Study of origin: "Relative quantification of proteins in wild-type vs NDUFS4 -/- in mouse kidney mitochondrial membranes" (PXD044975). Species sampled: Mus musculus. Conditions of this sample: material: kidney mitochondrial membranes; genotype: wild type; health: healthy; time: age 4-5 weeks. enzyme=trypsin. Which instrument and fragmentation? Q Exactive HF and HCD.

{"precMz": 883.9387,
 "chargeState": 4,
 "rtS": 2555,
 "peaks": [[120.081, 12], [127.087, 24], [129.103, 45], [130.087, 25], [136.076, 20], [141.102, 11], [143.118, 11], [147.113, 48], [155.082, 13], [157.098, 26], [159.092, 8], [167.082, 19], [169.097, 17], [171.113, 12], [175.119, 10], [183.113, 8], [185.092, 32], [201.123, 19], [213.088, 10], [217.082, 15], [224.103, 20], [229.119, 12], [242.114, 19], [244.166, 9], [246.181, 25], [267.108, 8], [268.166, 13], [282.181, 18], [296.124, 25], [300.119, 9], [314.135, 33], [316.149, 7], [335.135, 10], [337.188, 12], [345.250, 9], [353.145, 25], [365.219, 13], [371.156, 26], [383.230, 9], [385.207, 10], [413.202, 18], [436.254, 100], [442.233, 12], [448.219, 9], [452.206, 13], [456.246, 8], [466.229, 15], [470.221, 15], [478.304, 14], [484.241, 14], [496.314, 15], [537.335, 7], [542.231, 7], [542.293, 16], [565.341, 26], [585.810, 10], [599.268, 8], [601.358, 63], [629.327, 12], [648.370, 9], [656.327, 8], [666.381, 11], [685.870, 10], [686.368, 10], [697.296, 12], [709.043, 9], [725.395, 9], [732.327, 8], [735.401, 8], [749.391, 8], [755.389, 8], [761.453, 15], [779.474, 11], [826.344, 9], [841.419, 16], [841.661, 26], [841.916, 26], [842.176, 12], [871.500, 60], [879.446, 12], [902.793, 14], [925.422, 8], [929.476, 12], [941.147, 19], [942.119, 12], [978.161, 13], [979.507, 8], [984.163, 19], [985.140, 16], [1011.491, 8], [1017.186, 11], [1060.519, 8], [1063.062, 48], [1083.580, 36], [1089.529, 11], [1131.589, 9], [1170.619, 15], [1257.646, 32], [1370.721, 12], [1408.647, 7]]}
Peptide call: IGPSEVEN(deam)ALMEHPAVSETAVISSPDPSRGEVVK
Probability correct: 90%
Mods: deamidation on N8; Mass error: -4.1 ppm; Explained intensity: 66%; Cleavages seen: 19 of 33; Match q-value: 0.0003; From protein: Acyl-coenzyme A synthetase ACSM2, mitochondrial (Acsm2, Q8K0L3); Location: 474-507; Organism: Mus musculus
Peak annotations:
  127.087 GP-CO internal
  129.103 y1-H2O
  130.087 y1-NH3
  141.102 PA-CO internal
  143.118 a2
  147.113 y1
  155.082 GP internal
  157.098 PS-CO internal
  167.082 PS-H2O internal
  169.097 PA internal
  171.113 b2
  183.113 IS-H2O internal
  185.092 PS internal
  201.123 IS internal
  213.088 PD internal
  217.082 SE internal
  224.103 GPS-H2O internal
  229.119 EV internal
  242.114 GPS internal
  246.181 y2
  267.108 EH internal
  268.166 b3
  296.124 PSE-H2O internal
  300.119 SPD internal
  314.135 PSE internal
  316.149 SEV internal
  337.188 b4-H2O
  345.250 y3
  371.156 GPSE internal
  385.207 ISSP internal
  413.202 PSEV internal
  436.254 y8 2+
  456.246 a5
  466.229 b5-H2O
  484.241 b5
  542.293 y10 2+
  585.810 y11 2+
  629.327 y12 2+
  685.870 y13 2+
  686.368 y13 2+ 13C
  709.043 y21 3+
  735.401 y14 2+
  841.419 y24 3+
  871.500 y8
  879.446 prec-H2O 4+
  902.793 y26 3+
  929.476 y18 2+
  941.147 y27 3+
  984.163 y28 3+
  1011.491 b10
  1017.186 y29 3+
  1063.062 y21 2+
  1083.580 y10
  1131.589 y22 2+
  1170.619 y11
  1257.646 y12
  1370.721 y13
  1408.647 b13